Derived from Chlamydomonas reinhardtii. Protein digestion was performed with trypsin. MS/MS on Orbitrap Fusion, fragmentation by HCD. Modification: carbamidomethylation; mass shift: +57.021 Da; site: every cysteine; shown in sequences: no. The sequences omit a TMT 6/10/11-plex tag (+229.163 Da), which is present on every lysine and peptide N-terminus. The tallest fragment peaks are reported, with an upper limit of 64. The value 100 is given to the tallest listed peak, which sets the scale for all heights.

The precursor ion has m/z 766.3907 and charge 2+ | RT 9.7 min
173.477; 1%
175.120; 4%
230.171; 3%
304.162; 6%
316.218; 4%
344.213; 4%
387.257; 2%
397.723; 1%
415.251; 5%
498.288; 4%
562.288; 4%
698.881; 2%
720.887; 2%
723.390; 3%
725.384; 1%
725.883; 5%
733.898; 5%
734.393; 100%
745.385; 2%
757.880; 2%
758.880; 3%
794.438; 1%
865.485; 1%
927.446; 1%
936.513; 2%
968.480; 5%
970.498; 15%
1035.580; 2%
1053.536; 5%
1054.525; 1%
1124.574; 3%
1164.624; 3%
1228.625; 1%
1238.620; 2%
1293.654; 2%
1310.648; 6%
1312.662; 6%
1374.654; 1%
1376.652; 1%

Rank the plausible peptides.
- NAM(ox)PGAAAAVEER | 0.99

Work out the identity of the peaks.
y1	175.120
tag ion	230.171
y2	304.162
a1	316.218
b1	344.213
a2	387.257
b2	415.251
b3-CH4SO	498.288
b3	562.288
precursor-CH4SO++	734.393
y7	745.385
precursor-NH3++	757.880
b7-CH4SO	794.438
b9-CH4SO	936.513
y10	970.498
b10-CH4SO	1035.580
y11-CH4SO	1053.536
y12-CH4SO	1124.574
b11-CH4SO	1164.624
b11	1228.625

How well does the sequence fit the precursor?
The calculated m/z comes out at 766.3904, for an error of +0.3 ppm.

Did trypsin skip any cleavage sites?
No.

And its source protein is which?
cGMP-dependent protein kinase (CPKG1, Q695H0), residues 681 to 693.

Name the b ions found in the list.
b1, b2, b3 and b11.